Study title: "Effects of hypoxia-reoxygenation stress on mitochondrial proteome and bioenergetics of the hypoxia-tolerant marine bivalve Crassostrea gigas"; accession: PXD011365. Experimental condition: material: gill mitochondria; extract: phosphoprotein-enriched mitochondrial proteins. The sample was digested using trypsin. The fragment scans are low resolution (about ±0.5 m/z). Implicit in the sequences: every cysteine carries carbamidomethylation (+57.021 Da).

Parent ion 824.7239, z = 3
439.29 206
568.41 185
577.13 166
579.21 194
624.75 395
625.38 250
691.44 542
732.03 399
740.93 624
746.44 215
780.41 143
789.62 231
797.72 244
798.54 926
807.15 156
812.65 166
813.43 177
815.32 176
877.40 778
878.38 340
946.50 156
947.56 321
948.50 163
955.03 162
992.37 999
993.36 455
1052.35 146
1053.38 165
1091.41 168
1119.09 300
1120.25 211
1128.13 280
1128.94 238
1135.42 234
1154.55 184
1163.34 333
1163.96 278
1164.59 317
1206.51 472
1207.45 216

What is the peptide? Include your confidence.
KTECADYLATIDVDPNSPTYAK
Certainty: high
Other candidates: none

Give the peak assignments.
992.37 = y9 | 798.54 = b14++ | 877.40 = y8 | 740.93 = b13++ | 691.44 = b12++ | 1206.51 = y11 | 993.36 = y9 M+1 | 732.03 = b13-H2O++ | 624.75 = b11-H2O++ | 878.38 = y8 M+1 | 1163.34 = b21++ | 947.56 = b17++ | 1119.09 = b20-H2O++ | 1128.13 = b20++ | 1135.42 = b10-H2O | 1207.45 = y11 M+1 | 746.44 = y14++ | 439.29 = y8++ | 579.21 = y5 | 1154.55 = b21-H2O++ | 1091.41 = y10 | 577.13 = b10++ | 1052.35 = b9 | 780.41 = y7

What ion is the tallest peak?
The ion y9 gives the peak at m/z 992.37; it corresponds to the last 9 residues (DPNSPTYAK), charge 1+.

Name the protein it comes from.
Methanethiol oxidase (CGI_10018510, K1QI40), residues 36 to 57 (shared; other genes: 2).

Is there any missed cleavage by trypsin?
1, after K1.